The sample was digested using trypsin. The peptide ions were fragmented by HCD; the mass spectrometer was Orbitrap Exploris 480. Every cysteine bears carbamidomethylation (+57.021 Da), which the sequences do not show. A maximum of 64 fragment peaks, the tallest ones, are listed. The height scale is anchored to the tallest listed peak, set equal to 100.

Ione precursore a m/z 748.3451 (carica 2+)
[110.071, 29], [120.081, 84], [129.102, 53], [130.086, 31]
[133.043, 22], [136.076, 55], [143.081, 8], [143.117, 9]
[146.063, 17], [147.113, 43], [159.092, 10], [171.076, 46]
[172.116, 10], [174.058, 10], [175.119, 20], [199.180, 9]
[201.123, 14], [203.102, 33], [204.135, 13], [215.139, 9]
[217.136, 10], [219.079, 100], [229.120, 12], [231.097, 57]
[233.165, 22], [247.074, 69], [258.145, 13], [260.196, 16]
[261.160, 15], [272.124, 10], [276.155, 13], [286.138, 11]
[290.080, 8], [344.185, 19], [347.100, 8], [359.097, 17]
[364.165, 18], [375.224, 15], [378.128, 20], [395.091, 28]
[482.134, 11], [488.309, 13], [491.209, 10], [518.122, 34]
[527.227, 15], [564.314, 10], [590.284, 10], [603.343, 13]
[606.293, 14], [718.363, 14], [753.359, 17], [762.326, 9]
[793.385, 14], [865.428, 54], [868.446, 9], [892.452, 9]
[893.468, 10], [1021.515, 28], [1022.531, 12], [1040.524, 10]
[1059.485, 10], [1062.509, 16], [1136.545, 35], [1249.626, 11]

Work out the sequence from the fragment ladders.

The precursor has m/z 748.3451 and charge 2+, which gives a neutral mass of 1494.676 Da.

y fragments, read from the C-terminus, starting with one water and one proton (19.018):
y1 147.113: +128.095 = K
y2 276.155: +129.042 = E
y3 375.224: +99.069 = V
y4 488.309: +113.085 = L/I
y5 603.343: +115.034 = D
y6 718.363: +115.020 = D
y7 865.428: +147.065 = F
y ion 1021.515: +156.087 = a gap (could be R, or G + V, in either order)
y ion 1136.545: +115.030 = D
y ion 1249.626: +113.081 = L/I
Step from the final y ion to the whole peptide (MH+): 246.06 = a gap (could be D + M, in either order)

Combined: [246.06 Da]LD[156.087 Da]FDDLVEK. These steps give only the mass of each gap. L = Leu or Ile.

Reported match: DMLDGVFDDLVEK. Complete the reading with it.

Gap 246.06 -> DM (246.067)
Gap 156.087 -> GV (156.090)
The whole peptide comes to 1494.691 Da, against 1494.676 measured.

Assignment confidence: 0.90
Assigned peaks: F immonium (120.081) | y1-H2O (129.102) | y1-NH3 (130.086) | y1 (147.113) | a2 (219.079) | b2 (247.074) | y2-H2O (258.145) | int(DGV) (272.124) | y2 (276.155) | int(LDG) (286.138) | y3 (375.224) | int(FDD) (378.128) | y4 (488.309) | y5 (603.343) | y6 (718.363) | y7 (865.428) | y9 (1021.515) | y10 (1136.545) | y11 (1249.626)